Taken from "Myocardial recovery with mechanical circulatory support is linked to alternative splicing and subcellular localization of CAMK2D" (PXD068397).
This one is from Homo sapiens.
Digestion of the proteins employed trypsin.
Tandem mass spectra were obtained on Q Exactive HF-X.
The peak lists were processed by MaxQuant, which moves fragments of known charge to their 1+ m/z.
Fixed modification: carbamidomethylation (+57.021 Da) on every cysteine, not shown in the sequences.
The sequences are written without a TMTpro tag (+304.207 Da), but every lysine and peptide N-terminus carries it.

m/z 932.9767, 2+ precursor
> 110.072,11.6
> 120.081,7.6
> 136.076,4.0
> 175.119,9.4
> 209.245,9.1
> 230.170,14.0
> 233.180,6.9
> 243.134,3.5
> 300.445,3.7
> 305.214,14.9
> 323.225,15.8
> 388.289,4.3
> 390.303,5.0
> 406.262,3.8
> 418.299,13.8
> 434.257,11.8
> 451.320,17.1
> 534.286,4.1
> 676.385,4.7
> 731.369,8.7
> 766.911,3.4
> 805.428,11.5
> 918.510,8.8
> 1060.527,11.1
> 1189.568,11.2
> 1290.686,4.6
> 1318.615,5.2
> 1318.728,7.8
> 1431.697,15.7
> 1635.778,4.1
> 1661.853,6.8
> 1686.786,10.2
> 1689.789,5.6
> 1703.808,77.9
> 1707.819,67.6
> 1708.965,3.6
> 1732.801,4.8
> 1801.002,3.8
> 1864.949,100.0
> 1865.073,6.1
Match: ELEELSERLEEAGG (possible); or ELEEISERLEEAGG (possible)
Measured neutral mass: 1863.939 Da
Explained peaks for the leading candidate:
305.214 cleaved tag
406.262 a1
434.257 b1
676.385 b3
731.369 y7
766.911 b10++
805.428 b4
918.510 b5
1060.527 y10
1189.568 y11
1290.686 b8
1318.615 y12
1431.697 y13
1661.853 b11
1864.949 parent